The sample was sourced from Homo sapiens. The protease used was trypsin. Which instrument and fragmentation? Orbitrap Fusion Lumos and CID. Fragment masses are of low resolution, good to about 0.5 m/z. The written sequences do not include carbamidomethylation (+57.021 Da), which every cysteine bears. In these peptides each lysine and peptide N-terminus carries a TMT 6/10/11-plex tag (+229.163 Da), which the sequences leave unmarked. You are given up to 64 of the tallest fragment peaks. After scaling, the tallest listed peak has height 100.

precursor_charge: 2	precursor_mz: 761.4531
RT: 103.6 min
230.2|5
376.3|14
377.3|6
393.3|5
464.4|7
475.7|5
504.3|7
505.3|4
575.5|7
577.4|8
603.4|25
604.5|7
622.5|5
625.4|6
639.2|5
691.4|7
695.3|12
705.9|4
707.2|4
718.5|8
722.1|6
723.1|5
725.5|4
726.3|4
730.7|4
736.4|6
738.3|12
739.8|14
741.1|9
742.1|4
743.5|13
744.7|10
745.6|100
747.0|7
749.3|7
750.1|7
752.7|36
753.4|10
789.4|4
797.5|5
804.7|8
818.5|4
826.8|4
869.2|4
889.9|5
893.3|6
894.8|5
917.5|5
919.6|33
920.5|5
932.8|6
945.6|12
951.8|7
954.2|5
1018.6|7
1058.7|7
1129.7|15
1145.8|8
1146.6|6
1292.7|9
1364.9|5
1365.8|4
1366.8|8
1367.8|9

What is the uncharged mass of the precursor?
Mass (neutral) 1520.892 Da, computed as (m/z − 1.00728) × 2.

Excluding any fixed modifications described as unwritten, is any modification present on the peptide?
No, there is none to report.

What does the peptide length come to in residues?
Number of residues: 9.

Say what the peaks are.
376.3 y1
504.3 y2
603.4 y3
718.5 y4
945.6 y6
1058.7 y7
1129.7 y8
393.3 b1
464.4 b2
577.4 b3
691.4 b4
919.6 b6
1018.6 b7
1146.6 b8
752.7 p-H2O²⁺
604.5 y3 isotope
920.5 b6 isotope

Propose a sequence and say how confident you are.
YAINLDVQK, secure